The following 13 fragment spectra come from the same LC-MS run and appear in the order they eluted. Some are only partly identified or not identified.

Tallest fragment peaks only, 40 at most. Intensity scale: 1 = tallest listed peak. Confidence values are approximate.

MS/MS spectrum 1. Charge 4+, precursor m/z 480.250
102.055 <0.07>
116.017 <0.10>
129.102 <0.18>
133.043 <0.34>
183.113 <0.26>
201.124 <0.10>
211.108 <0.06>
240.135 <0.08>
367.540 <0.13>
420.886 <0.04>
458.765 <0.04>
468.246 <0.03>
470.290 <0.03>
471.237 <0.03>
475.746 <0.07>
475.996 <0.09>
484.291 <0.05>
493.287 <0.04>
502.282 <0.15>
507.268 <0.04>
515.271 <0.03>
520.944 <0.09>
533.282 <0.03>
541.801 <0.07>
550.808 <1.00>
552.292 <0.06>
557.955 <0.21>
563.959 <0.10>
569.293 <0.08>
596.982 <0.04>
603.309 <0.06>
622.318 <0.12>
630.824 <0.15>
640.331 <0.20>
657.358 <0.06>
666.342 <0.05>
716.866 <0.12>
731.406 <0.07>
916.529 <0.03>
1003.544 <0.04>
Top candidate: EVEKTAC(cam)PSGKKAREID (0.99)
Chemical formula: C79H136N24O29S
From protein: Mesothelin (MSLN, Q13421)
Precursor neutral mass: 1916.971 Da
Ions assigned: y5 at 603.31 | y6 at 731.41 | y8 at 916.53 | y8++ at 458.77 | y9++ at 502.28 | y10++ at 550.81 | y10+++ at 367.54 | y11++ at 630.82 | y11+++ at 420.89 | y12++ at 666.34 | y13++ at 716.87 | y14+++ at 520.94 | y15+++ at 563.96 | y16+++ at 596.98 | b15+++ at 557.96 | y10-H2O++ at 541.80 | b2-H2O at 211.11 | b4-H2O at 468.25 | b5-H2O at 569.29 | b6-H2O at 640.33 | a1 at 102.06 | a2 at 201.12 | p-H2O++++ at 475.75 | p-NH3++++ at 476.00 | imm C(cam) at 133.04

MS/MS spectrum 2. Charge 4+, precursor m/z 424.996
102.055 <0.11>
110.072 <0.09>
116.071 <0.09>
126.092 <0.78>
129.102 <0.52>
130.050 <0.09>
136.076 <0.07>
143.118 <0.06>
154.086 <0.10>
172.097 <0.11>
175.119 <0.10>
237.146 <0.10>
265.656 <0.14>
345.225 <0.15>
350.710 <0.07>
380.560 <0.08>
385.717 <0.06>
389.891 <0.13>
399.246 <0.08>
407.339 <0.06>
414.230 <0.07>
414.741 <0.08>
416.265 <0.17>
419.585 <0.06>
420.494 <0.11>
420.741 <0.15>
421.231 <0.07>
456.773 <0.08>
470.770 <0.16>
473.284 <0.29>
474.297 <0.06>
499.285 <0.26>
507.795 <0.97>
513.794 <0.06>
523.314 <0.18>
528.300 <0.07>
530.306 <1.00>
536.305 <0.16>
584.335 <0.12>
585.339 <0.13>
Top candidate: LGGVLGGAGQFPLGGVAAR (0.60); alternatively something else (0.40)
Precursor neutral mass: 1695.955 Da
Ions assigned: y1 at 175.12 | y4 at 416.27 | y5 at 473.28 | y5++ at 237.15 | y6 at 530.31 | y6++ at 265.66 | a2 at 143.12 | p-H2O++++ at 420.49 | p-NH3++++ at 420.74

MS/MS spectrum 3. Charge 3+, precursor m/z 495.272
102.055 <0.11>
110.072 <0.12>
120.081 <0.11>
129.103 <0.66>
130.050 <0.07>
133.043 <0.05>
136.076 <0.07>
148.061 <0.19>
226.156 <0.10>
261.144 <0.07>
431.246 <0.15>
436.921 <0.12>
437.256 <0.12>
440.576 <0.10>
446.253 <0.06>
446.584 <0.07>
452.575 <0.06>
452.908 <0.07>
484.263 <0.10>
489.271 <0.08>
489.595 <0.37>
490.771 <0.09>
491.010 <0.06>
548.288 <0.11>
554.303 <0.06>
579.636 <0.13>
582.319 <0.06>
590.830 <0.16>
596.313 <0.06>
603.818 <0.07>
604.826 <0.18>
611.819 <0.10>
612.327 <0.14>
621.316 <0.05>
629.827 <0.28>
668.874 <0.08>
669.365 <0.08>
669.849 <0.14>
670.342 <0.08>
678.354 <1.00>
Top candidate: KPPKVQEKC(cam)QLE (0.90)
Chemical formula: C64H110N18O20S
Precursor neutral mass: 1482.794 Da
Ions assigned: y1 at 148.06 | y2 at 261.14 | y10++ at 629.83 | y11++ at 678.35 | y11+++ at 452.58 | b2 at 226.16 | b10++ at 612.33 | b11++ at 668.87 | y1-H2O at 130.05 | y10-NH3++ at 621.32 | b10-NH3++ at 603.82 | p-H2O+++ at 489.27 | p-NH3+++ at 489.60 | imm E at 102.06 | imm C(cam) at 133.04 | y11+++ isotope at 452.91

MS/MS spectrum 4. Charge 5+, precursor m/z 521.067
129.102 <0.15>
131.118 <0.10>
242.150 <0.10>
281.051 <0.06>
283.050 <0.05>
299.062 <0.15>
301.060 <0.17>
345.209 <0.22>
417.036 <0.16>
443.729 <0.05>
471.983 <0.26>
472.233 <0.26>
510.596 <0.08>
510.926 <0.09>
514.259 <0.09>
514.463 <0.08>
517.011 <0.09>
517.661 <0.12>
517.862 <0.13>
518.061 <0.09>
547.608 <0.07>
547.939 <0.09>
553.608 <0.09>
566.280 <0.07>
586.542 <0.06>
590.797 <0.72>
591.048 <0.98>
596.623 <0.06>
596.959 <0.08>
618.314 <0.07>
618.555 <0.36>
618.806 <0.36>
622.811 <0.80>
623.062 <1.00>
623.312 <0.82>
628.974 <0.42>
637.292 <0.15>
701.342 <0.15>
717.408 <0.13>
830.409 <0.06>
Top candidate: LQVRGYPEEKKEEEGSANRRPE (0.90)
Chemical formula: C109H177N35O39
From protein: Chromogranin-A (CHGA, P10645)
Precursor neutral mass: 2600.299 Da
Ions assigned: y8++ at 443.73 | y11++ at 637.29 | y12++ at 701.34 | y13+++ at 510.60 | y14+++ at 553.61 | y15+++ at 596.62 | y16+++ at 628.97 | b2 at 242.15 | b6 at 717.41 | p-NH3^5 at 517.66 | y13+++ isotope at 510.93 | p-NH3^5 isotope at 517.86 | p-NH3^5 2nd isotope at 518.06 | y15+++ isotope at 596.96

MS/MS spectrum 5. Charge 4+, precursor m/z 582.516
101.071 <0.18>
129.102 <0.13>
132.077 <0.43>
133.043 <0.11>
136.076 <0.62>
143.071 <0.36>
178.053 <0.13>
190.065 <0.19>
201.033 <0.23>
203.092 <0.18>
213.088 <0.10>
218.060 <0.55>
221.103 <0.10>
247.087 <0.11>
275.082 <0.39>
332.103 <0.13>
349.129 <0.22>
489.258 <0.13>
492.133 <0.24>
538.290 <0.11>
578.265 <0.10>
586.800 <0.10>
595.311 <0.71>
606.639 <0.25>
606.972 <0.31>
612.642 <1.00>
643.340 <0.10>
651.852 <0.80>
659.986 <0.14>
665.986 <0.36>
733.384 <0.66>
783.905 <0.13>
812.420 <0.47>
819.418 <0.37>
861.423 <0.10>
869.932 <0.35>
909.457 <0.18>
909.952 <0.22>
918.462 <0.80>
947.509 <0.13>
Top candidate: GC(cam)NC(cam)PDGTYLNQKGEC(cam)VRKA (0.99)
Chemical formula: C93H151N31O33S3
From protein: Mucin-6 (MUC6, Q6W4X9)
Precursor neutral mass: 2326.035 Da
Ions assigned: y7 at 819.42 | y8 at 947.51 | y9++ at 538.29 | y10++ at 595.31 | y11++ at 651.85 | y12++ at 733.38 | y12+++ at 489.26 | y13++ at 783.91 | y14++ at 812.42 | y15++ at 869.93 | y16++ at 918.46 | y16+++ at 612.64 | y17+++ at 665.99 | b2 at 218.06 | b3 at 332.10 | b4 at 492.13 | y10-NH3++ at 586.80 | y11-NH3++ at 643.34 | y15-NH3++ at 861.42 | y16-H2O++ at 909.46 | y16-NH3++ at 909.95 | a2 at 190.07 | int(PD) at 213.09 | int(C(cam)N-CO) at 247.09 | int(C(cam)N) at 275.08 | imm Q at 101.07 | imm C(cam) at 133.04 | imm Y at 136.08

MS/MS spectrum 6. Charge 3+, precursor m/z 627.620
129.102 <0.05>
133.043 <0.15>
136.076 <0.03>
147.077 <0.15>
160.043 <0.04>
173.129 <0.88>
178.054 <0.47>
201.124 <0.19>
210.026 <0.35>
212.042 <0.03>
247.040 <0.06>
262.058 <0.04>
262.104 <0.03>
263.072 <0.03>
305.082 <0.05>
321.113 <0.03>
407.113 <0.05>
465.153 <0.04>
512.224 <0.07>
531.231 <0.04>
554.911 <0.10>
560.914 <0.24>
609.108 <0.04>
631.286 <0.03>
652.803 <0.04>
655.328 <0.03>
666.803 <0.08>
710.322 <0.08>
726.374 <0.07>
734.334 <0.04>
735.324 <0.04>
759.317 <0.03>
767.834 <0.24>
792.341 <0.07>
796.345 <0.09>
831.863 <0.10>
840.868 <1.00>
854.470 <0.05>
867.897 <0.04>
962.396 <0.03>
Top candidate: SLPNMRVQKC(cam)SC(cam)ASDGA (0.90)
Chemical formula: C73H125N25O27S3
Precursor neutral mass: 1879.838 Da
Ions assigned: y2 at 147.08 | y3 at 262.10 | y13++ at 735.32 | y14++ at 792.34 | y15++ at 840.87 | y15+++ at 560.91 | b2 at 201.12 | b15++ at 867.90 | y15-H2O++ at 831.86 | a2 at 173.13 | int(PNMRVQ) at 726.37 | imm C(cam) at 133.04

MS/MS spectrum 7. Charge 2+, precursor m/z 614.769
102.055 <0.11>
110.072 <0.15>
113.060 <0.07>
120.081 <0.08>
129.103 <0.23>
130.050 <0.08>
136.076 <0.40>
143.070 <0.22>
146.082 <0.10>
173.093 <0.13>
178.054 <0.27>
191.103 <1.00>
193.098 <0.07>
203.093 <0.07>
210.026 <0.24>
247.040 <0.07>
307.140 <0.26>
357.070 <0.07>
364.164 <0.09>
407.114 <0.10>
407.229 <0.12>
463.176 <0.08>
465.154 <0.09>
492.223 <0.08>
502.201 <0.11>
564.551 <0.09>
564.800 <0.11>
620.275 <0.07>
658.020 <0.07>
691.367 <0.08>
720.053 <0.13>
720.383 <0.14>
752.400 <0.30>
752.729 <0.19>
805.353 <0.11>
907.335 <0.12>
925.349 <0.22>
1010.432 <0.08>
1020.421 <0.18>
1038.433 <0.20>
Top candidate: GGGYGGASGM(ox)GGITA (0.60); alternatively something else (0.40)
Precursor neutral mass: 1227.523 Da
Ions assigned: y2 at 191.10 | b12 at 925.35 | b13 at 1038.43 | y2-H2O at 173.09 | b7-H2O at 502.20 | b12-H2O at 907.34 | b13-H2O at 1020.42 | a13 at 1010.43 | imm Y at 136.08

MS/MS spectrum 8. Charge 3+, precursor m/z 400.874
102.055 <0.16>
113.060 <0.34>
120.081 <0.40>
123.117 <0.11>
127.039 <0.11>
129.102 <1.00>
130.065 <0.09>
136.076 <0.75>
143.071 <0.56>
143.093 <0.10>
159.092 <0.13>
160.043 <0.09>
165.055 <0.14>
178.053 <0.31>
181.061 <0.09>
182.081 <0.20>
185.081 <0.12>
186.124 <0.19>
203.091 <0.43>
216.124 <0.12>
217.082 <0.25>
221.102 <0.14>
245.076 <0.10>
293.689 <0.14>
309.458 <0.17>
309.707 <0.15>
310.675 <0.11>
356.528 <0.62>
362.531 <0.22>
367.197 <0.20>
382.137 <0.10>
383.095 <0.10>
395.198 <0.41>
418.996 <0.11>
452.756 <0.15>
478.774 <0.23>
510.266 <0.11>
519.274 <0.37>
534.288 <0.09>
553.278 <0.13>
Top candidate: DEKKFWGKY (0.99)
Chemical formula: C58H81N13O15
From protein: Albumin (ALB, P02769)
Precursor neutral mass: 1199.600 Da
Ions assigned: y1 at 182.08 | y3 at 367.20 | y4 at 553.28 | y7++ at 478.77 | y8+++ at 362.53 | b2 at 245.08 | b8++ at 510.27 | y8-H2O++ at 534.29 | a2 at 217.08 | p-NH3+++ at 395.20 | int(KFWG) at 519.27 | imm E at 102.06 | imm F at 120.08 | imm Y at 136.08 | imm W at 159.09

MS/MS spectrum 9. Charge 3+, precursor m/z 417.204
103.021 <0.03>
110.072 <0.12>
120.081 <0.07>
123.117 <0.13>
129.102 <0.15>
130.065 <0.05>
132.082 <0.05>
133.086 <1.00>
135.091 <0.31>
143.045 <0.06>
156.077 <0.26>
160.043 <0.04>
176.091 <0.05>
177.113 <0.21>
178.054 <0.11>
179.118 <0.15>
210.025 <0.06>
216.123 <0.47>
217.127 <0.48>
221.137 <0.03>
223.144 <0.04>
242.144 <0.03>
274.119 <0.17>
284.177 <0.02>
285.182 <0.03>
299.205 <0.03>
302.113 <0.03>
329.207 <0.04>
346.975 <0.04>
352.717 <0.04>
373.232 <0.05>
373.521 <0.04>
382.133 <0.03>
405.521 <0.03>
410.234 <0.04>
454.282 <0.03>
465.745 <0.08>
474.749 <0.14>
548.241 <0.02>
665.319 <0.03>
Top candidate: DWEDHLAVKH (0.99)
Chemical formula: C56H80N16O17
Precursor neutral mass: 1248.590 Da
Ions assigned: y1 at 156.08 | y2 at 284.18 | y4 at 454.28 | y6++ at 352.72 | y7++ at 410.23 | y8++ at 474.75 | b2 at 302.11 | y8-H2O++ at 465.75 | a2 at 274.12 | imm H at 110.07

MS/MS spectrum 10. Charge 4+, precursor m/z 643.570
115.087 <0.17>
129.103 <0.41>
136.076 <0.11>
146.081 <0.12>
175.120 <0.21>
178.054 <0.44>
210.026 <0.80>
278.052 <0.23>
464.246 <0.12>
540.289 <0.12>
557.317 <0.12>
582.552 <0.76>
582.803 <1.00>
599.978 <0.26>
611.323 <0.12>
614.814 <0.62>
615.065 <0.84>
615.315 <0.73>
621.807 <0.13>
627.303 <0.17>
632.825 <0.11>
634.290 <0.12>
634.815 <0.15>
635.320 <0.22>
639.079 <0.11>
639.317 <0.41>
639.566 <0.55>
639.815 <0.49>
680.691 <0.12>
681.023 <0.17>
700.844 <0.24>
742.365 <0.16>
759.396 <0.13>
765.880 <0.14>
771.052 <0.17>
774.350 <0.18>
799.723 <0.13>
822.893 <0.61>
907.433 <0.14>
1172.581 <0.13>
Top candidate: DEMRLELQRSANSNPAMAPRER (0.90)
Chemical formula: C103H175N37O36S2
From protein: Somatostatin (SST, P61278)
Precursor neutral mass: 2570.251 Da
Ions assigned: y1 at 175.12 | y4 at 557.32 | y6 at 759.40 | y8++ at 464.25 | y11++ at 621.81 | y13++ at 700.84 | y16+++ at 599.98 | y18+++ at 680.69 | y20++++ at 582.55 | y21++++ at 614.81 | b6 at 774.35 | b13++ at 765.88 | b14++ at 822.89 | b21+++ at 799.72 | y4-NH3 at 540.29 | y5-NH3 at 611.32 | y6-NH3 at 742.37 | b5-H2O at 627.30 | p-NH3++++ at 639.32 | y20++++ isotope at 582.80 | y21++++ isotope at 615.07 | y21++++ 2nd isotope at 615.32 | p-NH3++++ isotope at 639.57 | p-NH3++++ 2nd isotope at 639.82 | y18+++ isotope at 681.02

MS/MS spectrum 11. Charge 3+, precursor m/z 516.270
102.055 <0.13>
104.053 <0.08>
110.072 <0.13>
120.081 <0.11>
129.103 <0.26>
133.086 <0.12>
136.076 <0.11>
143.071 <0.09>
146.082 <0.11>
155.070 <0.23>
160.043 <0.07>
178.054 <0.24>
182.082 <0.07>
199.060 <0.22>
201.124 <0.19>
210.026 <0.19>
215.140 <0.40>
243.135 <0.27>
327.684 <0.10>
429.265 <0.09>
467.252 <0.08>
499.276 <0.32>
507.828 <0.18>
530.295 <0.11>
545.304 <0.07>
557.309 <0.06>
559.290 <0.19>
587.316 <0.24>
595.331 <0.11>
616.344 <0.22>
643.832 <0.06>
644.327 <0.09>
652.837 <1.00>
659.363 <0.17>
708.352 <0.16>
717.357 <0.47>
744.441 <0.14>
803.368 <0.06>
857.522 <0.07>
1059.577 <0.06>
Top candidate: LEMNSDLKAQLRE (0.99)
Chemical formula: C64H111N19O23S
From protein: Small ribosomal subunit protein eS7 (RPS7, P62081)
Precursor neutral mass: 1545.788 Da
Ions assigned: y4 at 545.30 | y5 at 616.34 | y6 at 744.44 | y7 at 857.52 | y7++ at 429.27 | y9 at 1059.58 | y9++ at 530.30 | y10++ at 587.32 | y11++ at 652.84 | y12++ at 717.36 | b2 at 243.14 | b7 at 803.37 | y11-H2O++ at 643.83 | y11-NH3++ at 644.33 | y12-H2O++ at 708.35 | a2 at 215.14 | imm E at 102.06 | imm M at 104.05

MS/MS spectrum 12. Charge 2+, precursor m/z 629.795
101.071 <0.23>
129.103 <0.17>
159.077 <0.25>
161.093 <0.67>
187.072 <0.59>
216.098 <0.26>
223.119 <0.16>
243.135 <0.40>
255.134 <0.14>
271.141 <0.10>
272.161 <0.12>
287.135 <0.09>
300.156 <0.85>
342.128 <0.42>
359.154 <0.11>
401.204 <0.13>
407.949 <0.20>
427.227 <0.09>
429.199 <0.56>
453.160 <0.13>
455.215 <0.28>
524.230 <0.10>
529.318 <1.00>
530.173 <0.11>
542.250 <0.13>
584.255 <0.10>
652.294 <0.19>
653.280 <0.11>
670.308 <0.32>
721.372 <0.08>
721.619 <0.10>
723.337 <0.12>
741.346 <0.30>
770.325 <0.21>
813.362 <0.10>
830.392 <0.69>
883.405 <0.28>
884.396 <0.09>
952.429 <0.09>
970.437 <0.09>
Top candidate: DALEPEDLSQAA (0.99)
Chemical formula: C52H83N13O23
From protein: Somatostatin (SST, P61278)
Precursor neutral mass: 1257.575 Da
Ions assigned: y2 at 161.09 | y8 at 830.39 | b2 at 187.07 | b3 at 300.16 | b4 at 429.20 | b7 at 770.33 | b8 at 883.41 | b9 at 970.44 | y3-H2O at 271.14 | y4-NH3 at 359.15 | y8-NH3 at 813.36 | b9-H2O at 952.43 | a2 at 159.08 | a3 at 272.16 | a4 at 401.20 | int(SQ) at 216.10 | int(LE) at 243.14 | int(SQA) at 287.14 | int(PED) at 342.13 | int(PEDL) at 455.22 | int(PEDLS) at 542.25 | int(PEDLSQ) at 670.31 | imm Q at 101.07

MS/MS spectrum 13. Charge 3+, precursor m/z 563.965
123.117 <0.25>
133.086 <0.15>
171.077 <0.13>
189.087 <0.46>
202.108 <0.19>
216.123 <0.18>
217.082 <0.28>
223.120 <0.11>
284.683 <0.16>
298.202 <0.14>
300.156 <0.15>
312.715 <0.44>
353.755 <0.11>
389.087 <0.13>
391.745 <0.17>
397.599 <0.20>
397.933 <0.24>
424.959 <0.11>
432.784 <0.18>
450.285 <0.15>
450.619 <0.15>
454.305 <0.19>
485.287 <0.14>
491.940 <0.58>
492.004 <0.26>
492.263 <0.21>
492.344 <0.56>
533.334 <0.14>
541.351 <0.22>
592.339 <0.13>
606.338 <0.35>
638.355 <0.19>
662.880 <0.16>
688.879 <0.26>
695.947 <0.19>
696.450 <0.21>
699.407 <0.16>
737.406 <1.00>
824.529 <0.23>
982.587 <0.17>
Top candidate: SEPTLLQHRVEHLM (0.60); alternatively something else (0.40)
Precursor neutral mass: 1688.873 Da
Ions assigned: y10++ at 638.36 | y11++ at 688.88 | y12++ at 737.41 | y12+++ at 491.94 | b2 at 217.08 | a2 at 189.09

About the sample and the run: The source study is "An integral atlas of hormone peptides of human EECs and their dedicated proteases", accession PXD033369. Material from Homo sapiens was analysed. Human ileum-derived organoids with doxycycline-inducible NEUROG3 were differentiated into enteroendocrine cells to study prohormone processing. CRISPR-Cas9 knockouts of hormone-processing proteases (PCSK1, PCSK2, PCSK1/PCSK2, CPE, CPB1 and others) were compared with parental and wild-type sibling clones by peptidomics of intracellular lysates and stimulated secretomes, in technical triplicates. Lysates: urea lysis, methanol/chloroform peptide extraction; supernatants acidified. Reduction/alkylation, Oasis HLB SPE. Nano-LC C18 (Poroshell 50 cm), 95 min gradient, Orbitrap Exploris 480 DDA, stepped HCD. The sample: genotype: wild type. Protease treatment was omitted before the peptides were measured. The instrument used was Orbitrap Exploris 480.